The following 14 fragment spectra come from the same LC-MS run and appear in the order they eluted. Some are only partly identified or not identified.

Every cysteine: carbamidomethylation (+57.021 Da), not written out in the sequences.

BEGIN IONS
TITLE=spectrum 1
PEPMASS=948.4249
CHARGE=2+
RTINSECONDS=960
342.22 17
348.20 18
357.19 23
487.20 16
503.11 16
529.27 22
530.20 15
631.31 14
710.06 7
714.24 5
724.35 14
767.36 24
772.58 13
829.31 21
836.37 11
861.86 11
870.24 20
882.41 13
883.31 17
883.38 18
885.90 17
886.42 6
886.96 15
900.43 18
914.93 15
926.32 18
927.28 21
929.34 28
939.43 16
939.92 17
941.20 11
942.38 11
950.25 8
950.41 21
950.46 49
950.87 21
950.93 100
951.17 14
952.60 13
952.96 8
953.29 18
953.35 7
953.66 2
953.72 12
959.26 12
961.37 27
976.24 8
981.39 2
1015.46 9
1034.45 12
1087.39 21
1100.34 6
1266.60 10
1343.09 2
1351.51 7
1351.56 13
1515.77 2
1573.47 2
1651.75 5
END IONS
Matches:
#1 KPMSWHDNLEEPADAR, fairly high, 90%
Theoretical neutral mass: 1894.8632 Da
Intensity explained: 12%
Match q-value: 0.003
Labelled peaks: 529.27 y5, 767.36 b6, 882.41 b7, 900.43 y8, 939.43 precursor-H2O++, 939.92 precursor-NH3++

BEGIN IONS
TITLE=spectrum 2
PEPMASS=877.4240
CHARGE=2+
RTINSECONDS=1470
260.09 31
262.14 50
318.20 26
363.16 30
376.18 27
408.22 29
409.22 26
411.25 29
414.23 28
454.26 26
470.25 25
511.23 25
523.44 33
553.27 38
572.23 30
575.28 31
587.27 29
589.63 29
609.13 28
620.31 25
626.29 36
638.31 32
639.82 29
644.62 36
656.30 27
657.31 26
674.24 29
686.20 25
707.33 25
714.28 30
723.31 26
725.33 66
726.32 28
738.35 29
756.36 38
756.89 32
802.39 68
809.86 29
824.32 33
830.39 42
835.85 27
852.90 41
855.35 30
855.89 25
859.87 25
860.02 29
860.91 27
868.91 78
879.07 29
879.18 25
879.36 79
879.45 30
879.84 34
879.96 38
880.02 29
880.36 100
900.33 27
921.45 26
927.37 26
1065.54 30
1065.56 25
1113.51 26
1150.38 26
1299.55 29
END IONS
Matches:
#1 SKDTQELNLSETFNK, fairly high, 90%
Theoretical neutral mass: 1752.8530 Da
Intensity explained: 15%
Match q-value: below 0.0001
Labelled peaks: 408.22 y3, 620.31 y5-H2O, 638.31 y5, 707.33 y6-H2O, 738.35 b13-H2O++, 802.39 b7, 868.91 precursor-NH3++, 1065.56 y9

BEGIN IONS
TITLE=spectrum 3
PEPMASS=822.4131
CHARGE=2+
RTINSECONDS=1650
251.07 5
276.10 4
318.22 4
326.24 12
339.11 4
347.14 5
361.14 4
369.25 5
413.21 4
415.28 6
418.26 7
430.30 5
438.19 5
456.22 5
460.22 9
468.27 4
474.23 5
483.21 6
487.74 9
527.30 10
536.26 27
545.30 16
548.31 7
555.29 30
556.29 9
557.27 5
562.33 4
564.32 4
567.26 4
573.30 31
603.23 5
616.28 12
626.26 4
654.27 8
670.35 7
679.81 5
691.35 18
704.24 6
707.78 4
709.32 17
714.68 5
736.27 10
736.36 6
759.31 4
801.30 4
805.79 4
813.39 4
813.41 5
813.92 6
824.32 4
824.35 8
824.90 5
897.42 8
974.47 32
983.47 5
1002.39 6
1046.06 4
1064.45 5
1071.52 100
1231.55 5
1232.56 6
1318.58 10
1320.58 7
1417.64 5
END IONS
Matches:
#1 LIVSCPPGEGSETGIK, fairly high, 90%
Theoretical neutral mass: 1642.8236 Da
Intensity explained: 62%
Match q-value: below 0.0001
Labelled peaks: 326.24 b3, 347.14 internal VSC, 418.26 y4, 438.19 internal PPGEG, 460.22 internal IVSC, 487.74 y10++, 536.26 y11++, 545.30 a5, 555.29 b5-H2O, 573.30 b5, 616.28 y12++, 670.35 b6, 691.35 y7, 709.32 y14++, 813.41 precursor-H2O++, 974.47 y10, 1071.52 y11, 1231.55 y12, 1232.56 y12 M+1, 1318.58 y13, 1417.64 y14

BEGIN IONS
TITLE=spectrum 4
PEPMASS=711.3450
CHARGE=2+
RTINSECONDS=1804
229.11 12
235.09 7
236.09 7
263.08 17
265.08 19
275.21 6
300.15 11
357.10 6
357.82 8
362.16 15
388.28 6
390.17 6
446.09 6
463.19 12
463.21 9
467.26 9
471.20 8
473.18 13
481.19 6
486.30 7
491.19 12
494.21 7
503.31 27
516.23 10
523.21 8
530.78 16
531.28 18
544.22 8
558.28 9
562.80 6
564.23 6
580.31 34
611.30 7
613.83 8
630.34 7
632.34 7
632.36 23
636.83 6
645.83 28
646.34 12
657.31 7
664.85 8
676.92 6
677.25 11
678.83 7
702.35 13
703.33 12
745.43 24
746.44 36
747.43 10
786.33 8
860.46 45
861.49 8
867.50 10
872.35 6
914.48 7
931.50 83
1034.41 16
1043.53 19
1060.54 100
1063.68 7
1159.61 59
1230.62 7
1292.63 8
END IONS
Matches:
#1 MMVEADLEDIKK, high, 99%
Theoretical neutral mass: 1420.6942 Da
Intensity explained: 65%
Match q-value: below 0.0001
Labelled peaks: 235.09 a2, 263.08 b2, 275.21 y2, 300.15 internal VEA, 362.16 b3, 388.28 y3, 473.18 b4-H2O, 486.30 y4-NH3, 491.19 b4, 503.31 y4, 530.78 y9++, 531.28 y9++ M+1, 544.22 b5-H2O, 580.31 y10++, 632.36 y5, 636.83 y11-H2O++, 645.83 y11++, 677.25 b6, 702.35 precursor-H2O++, 745.43 y6, 860.46 y7, 914.48 y8-NH3, 931.50 y8, 1034.41 b9, 1043.53 y9-NH3, 1060.54 y9, 1159.61 y10

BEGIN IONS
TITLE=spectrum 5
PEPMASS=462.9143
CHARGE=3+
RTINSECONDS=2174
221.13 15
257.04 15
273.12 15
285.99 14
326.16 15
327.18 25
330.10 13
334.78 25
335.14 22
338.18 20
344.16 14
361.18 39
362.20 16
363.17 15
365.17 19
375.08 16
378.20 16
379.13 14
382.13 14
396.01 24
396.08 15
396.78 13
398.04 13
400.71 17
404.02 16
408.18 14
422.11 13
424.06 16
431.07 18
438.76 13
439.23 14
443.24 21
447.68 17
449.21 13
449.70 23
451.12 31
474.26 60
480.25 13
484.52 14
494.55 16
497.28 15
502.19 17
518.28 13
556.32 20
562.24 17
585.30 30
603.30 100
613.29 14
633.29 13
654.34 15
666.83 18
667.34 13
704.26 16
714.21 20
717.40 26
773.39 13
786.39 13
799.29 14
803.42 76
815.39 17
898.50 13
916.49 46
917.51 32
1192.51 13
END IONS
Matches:
#1 VFSHLSLELADR, fairly high, 90%
Theoretical neutral mass: 1385.7303 Da
Intensity explained: 34%
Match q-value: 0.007
Labelled peaks: 273.12 y2-NH3, 327.18 b6-H2O++, 344.16 y3-NH3, 361.18 y3, 474.26 y4, 518.28 y9-H2O++, 585.30 y5-H2O, 603.30 y5, 786.39 y7-NH3, 803.42 y7, 898.50 y8-H2O, 916.49 y8

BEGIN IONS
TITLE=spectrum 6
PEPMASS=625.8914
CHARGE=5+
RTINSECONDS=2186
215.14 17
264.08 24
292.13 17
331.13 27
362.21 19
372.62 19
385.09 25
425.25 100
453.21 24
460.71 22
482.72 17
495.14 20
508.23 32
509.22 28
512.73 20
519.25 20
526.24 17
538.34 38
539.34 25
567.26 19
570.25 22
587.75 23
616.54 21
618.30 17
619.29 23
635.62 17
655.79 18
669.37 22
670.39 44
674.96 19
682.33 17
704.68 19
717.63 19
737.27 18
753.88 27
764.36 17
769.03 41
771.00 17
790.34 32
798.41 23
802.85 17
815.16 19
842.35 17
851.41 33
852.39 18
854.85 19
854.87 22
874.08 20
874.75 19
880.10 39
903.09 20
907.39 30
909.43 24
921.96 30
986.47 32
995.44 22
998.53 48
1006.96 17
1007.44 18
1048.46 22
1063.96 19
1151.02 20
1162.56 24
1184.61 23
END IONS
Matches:
#1 SQDASSNLSQHEAAGHPHSWSLEMLLHR, low, 60%
Labelled peaks: 331.13 b3, 425.25 y3, 538.34 y4, 669.37 y5, 798.41 y6, 998.53 y8, 1184.61 y9

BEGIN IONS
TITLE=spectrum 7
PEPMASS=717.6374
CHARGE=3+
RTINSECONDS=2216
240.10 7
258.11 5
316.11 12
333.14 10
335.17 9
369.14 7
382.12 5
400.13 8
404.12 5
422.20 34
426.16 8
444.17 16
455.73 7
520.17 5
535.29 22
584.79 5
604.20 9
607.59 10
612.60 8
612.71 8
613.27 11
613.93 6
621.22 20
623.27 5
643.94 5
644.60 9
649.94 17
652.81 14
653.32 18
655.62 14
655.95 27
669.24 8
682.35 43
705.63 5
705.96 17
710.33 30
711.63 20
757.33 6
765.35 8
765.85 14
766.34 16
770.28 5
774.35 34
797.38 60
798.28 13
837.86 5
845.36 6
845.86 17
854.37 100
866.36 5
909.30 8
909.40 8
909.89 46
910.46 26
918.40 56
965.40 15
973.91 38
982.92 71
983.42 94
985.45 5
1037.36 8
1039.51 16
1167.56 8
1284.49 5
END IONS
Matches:
#1 GEEQCQDHQELDFISGMK, high, 99%
Theoretical neutral mass: 2149.9045 Da
Intensity explained: 81%
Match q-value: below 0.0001
Labelled peaks: 240.10 internal EQ-H2O, 258.11 internal EQ, 316.11 b3, 335.17 y3, 404.12 internal CQD, 422.20 y4, 426.16 b4-H2O, 444.17 b4, 455.73 y8++, 535.29 y5, 604.20 b5, 612.60 y15+++, 612.71 b10-NH3++, 621.22 b10++, 652.81 y11++, 653.32 y11++ M+1, 655.62 y16+++, 655.95 y16+++ M+1, 682.35 y6, 710.33 y12++, 711.63 precursor-H2O+++, 765.35 y13-H2O++, 765.85 y13-NH3++, 774.35 y13++, 797.38 y7, 845.36 y14-H2O++, 845.86 y14-NH3++, 854.37 y14++, 909.40 y15-H2O++, 909.89 y15-NH3++, 910.46 y8, 918.40 y15++, 973.91 y16-H2O++, 982.92 y16++, 983.42 y16++ M+1, 1039.51 y9, 1167.56 y10

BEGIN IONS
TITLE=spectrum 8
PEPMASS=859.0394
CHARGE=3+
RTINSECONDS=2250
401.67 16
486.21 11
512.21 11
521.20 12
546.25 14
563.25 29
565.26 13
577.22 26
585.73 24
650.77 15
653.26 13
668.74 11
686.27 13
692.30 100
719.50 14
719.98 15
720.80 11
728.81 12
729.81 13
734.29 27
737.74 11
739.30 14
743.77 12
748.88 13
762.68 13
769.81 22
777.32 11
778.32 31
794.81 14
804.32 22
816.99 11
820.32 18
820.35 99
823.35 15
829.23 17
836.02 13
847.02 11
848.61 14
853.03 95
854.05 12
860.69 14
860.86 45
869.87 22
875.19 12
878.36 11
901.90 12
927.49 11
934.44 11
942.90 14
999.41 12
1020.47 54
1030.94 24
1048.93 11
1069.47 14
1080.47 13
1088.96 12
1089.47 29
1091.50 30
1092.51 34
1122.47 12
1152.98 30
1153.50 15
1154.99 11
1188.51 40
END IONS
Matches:
#1 QAAEDSATEHESDIASLQEDLCR, fairly high, 90%
Theoretical neutral mass: 2574.1140 Da
Intensity explained: 53%
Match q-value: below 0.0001
Labelled peaks: 401.67 y6-H2O++, 486.21 internal LQED, 546.25 y9++, 563.25 y4, 686.27 b13++, 692.30 y5, 734.29 b14-NH3++, 769.81 b15-NH3++, 778.32 b15++, 820.35 y6, 853.03 precursor-H2O+++, 869.87 b17-NH3++, 878.36 b17++, 942.90 y16-H2O++, 1020.47 y8, 1030.94 y18++, 1091.50 y9, 1092.51 y9 M+1, 1152.98 y20++, 1188.51 y21++

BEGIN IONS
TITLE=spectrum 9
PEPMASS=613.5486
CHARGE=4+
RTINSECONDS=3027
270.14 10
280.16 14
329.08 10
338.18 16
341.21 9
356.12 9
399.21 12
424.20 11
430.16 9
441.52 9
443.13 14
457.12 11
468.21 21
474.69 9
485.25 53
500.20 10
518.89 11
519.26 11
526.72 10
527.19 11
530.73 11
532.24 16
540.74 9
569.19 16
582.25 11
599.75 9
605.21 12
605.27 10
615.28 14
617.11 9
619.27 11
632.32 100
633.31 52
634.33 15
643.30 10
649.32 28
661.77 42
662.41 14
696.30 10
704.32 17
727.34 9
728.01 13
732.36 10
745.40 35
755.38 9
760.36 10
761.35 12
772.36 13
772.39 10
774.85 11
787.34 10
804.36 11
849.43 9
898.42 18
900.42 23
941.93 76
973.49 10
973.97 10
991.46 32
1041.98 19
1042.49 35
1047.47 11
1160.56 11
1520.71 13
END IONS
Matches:
#1 TGIPTVSSTSHSHGEDLLFFYR, fairly high, 90%
Theoretical neutral mass: 2450.1866 Da
Intensity explained: 38%
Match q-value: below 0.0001
Labelled peaks: 338.18 y2, 468.21 y3-NH3, 485.25 y3, 615.28 y4-NH3, 632.32 y4, 727.34 y19+++, 745.40 y5, 898.42 y15++, 941.93 y16++, 973.49 y7, 991.46 y17++, 1041.98 y18++, 1520.71 y12

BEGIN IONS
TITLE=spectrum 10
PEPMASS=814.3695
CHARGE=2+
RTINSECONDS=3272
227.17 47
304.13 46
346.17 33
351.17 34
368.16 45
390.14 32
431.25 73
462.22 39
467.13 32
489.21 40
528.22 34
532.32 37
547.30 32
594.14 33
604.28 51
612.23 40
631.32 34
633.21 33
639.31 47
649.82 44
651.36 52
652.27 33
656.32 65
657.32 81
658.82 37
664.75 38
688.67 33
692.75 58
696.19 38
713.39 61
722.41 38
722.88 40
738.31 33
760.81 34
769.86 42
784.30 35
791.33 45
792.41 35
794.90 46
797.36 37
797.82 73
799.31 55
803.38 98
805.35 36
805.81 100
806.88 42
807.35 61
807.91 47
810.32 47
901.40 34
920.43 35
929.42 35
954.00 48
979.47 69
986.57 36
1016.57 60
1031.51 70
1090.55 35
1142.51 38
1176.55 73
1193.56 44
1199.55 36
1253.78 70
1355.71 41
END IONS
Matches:
#1 TMAMYNLFPPDAEK, fairly high, 90%
Theoretical neutral mass: 1626.7422 Da
Intensity explained: 14%
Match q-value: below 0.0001
Labelled peaks: 304.13 b3, 462.22 y4, 656.32 y6, 803.38 y7, 807.35 b7-H2O, 1176.55 y10-NH3, 1193.56 y10

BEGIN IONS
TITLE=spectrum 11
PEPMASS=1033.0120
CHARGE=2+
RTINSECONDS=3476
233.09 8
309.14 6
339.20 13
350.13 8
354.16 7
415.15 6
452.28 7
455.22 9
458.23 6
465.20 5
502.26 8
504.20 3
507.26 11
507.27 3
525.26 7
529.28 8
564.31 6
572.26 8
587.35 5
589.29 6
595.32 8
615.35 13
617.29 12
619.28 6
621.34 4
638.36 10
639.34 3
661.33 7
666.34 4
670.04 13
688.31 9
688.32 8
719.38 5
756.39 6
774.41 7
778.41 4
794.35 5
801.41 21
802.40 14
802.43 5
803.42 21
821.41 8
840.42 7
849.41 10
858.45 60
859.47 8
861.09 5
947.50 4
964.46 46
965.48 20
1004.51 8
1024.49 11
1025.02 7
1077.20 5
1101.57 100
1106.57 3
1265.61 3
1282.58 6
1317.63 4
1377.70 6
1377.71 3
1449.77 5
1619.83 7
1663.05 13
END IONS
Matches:
#1 YDAPGIALYPGQAQLLSCK, high, 99%
Theoretical neutral mass: 2064.0350 Da
Intensity explained: 52%
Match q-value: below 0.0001
Labelled peaks: 339.20 internal APGI, 350.13 b3, 452.28 internal PGIAL, 504.20 b5, 507.26 y4, 589.29 a6, 615.35 internal PGIALY, 617.29 b6, 688.32 b7, 801.41 b8, 802.40 y7-NH3, 858.45 y16++, 947.50 y8, 964.46 b9, 1004.51 y9, 1024.49 precursor-NH3++, 1101.57 y10, 1317.63 b13, 1377.71 y12

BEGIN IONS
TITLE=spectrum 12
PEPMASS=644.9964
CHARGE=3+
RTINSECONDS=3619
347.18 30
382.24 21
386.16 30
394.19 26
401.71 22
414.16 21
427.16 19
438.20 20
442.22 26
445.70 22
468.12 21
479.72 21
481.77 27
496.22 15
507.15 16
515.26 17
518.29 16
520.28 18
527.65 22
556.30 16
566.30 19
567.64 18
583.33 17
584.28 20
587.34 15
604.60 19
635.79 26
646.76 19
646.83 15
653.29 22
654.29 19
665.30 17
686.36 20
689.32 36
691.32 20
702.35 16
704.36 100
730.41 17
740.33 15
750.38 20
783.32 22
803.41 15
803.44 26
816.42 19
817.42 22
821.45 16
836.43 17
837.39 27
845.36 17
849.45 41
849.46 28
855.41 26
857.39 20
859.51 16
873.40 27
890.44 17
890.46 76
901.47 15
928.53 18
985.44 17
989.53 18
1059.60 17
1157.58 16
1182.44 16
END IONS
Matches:
#1 QLCLSSPSAVSVWTIER, high, 99%
Theoretical neutral mass: 1931.9775 Da
Intensity explained: 26%
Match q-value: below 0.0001
Labelled peaks: 442.22 internal PSAVS, 515.26 b4, 518.29 y4, 584.28 b5-H2O, 686.36 y5-H2O, 689.32 b6, 704.36 y5, 803.44 y6, 873.40 b8, 890.46 y7, 989.53 y8

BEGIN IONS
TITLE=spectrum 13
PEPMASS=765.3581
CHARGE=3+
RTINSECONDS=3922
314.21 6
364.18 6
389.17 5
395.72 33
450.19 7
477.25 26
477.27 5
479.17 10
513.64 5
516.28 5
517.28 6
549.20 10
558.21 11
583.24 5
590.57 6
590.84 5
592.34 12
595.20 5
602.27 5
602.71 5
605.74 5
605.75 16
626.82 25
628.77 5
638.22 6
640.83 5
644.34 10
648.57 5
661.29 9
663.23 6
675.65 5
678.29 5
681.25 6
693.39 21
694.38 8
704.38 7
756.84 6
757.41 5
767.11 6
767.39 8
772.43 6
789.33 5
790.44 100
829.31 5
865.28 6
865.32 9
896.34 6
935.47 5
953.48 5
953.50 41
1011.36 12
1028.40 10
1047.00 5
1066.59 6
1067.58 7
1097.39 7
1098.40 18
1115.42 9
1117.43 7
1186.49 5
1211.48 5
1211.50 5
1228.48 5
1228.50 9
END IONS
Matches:
#1 SNYGEEGGAYSLLYPTVFAQK, fairly high, 90%
Theoretical neutral mass: 2293.0903 Da
Intensity explained: 56%
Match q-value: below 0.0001
Labelled peaks: 314.21 internal SLL, 364.18 internal YSL, 395.72 y7++, 477.25 y8++, 477.27 internal YSLL, 516.28 internal PTVFA, 592.34 y5, 644.34 internal PTVFAQ, 663.23 b6-NH3, 693.39 y6, 772.43 y7-H2O, 790.44 y7, 865.32 b9, 953.50 y8, 1011.36 b10-NH3, 1028.40 b10, 1047.00 y19++, 1066.59 y9, 1098.40 b11-NH3, 1115.42 b11, 1211.48 b12-NH3, 1228.50 b12

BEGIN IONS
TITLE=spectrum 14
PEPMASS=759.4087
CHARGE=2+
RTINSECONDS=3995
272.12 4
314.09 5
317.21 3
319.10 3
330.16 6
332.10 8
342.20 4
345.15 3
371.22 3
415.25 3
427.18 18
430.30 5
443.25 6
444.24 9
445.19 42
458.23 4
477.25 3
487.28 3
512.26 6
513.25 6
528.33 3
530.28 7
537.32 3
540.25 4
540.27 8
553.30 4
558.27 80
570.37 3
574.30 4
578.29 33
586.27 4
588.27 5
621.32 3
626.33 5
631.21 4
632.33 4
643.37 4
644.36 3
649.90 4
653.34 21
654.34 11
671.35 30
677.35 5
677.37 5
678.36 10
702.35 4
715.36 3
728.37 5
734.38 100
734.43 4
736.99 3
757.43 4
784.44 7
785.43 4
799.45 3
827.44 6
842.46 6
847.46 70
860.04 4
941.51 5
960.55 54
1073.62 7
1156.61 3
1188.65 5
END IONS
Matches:
#1 LDTDILLGVTCGLK, high, 99%
Theoretical neutral mass: 1516.8171 Da
Intensity explained: 73%
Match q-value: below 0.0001
Labelled peaks: 317.21 y3, 330.16 b3, 332.10 internal DTD, 342.20 internal DIL, 427.18 b4-H2O, 443.25 internal TDIL, 445.19 b4, 477.25 y4, 530.28 a5, 537.32 y10++, 540.25 b5-H2O, 558.27 b5, 578.29 y5, 653.34 b6-H2O, 671.35 b6, 677.37 y6, 734.38 y7, 784.44 b7, 847.46 y8, 960.55 y9, 1073.62 y10, 1188.65 y11

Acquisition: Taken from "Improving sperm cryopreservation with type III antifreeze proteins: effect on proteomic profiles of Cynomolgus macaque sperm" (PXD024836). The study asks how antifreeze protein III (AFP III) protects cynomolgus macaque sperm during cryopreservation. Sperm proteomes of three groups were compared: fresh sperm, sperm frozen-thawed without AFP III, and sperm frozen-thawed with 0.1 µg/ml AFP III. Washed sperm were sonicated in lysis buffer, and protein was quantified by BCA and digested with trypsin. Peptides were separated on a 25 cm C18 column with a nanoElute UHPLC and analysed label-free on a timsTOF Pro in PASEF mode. Protease for the digest: trypsin. The mass spectrometer used for acquisition was timsTOF Pro.